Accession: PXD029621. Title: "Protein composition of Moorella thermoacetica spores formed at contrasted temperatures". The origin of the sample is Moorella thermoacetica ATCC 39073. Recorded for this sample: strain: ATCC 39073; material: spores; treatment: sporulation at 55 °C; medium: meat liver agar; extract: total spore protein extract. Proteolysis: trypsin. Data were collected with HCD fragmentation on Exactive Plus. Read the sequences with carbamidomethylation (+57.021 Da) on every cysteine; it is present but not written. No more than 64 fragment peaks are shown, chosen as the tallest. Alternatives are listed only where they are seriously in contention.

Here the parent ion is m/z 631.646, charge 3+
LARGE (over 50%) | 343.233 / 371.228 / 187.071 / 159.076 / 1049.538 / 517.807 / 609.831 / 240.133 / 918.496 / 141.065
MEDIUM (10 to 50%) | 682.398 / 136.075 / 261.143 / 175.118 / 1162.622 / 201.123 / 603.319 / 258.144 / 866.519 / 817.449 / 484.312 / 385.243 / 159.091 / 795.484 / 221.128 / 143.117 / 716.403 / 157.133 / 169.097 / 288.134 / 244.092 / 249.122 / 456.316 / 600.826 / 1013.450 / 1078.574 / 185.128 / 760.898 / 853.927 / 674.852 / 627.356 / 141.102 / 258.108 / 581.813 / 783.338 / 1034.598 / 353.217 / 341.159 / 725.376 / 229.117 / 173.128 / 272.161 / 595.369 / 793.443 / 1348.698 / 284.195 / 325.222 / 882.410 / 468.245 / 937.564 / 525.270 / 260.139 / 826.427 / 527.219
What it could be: {"GEGEATWLMTTINEGRK": 0.99}
PTMs: none | Formula: C80H129N23O28S | Cleavages seen: 11 of 16 | Protein's organism: Moorella thermoacetica | Residues the ladder does not order: G1-E2, N13-K17
Identified fragments: 159.08 a2+; 159.09 imm(W); 187.07 b2+; 244.09 b3+; 258.11 internal GEA; 525.27 y9++; 581.81 y10++; 603.32 y5+; 674.85 y11++; 716.40 y6+; 725.38 y12++; 760.90 y13++; 817.45 y7+; 853.93 y15++; 918.50 y8+; 1049.54 y9+; 1162.62 y10+; 1348.70 y11+
Apparently also in the isolation window: LDPAAISGLLHR, charge 2, m/z 631.86; its peaks: 175.12 y1+; 229.12 b2+; 468.25 b5+; 595.37 y5+; 682.40 y6+; 795.48 y7+; 866.52 y8+